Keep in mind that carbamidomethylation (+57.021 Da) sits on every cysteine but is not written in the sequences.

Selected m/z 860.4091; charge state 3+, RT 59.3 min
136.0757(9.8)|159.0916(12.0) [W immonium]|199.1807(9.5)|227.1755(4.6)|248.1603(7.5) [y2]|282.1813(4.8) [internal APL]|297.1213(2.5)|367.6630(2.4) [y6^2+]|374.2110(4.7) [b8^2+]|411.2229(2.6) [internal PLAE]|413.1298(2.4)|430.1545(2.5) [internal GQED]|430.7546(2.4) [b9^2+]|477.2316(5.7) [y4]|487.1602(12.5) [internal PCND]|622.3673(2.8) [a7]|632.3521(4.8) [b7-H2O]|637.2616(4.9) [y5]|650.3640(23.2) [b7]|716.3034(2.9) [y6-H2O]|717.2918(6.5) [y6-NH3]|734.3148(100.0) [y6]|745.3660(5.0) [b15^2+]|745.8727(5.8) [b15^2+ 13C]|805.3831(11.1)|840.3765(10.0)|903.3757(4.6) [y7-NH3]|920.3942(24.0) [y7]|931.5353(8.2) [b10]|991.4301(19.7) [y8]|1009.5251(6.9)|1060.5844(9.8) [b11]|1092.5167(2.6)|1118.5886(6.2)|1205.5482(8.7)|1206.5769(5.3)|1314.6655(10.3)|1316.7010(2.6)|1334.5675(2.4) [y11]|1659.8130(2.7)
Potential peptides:
1. ALHSLGAPLAEGQEDVAWPCNDTK | 99%
Formula: C111H171N31O38S
Calculated mass: 2578.2122 Da
Bond coverage: 13 of 23
Order taken from the database: A1-A7, G12-Q13, E14-D15, N21-D22, T23-K24

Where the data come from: Peptides were produced with trypsin as the protease. Instrument: Q Exactive, HCD.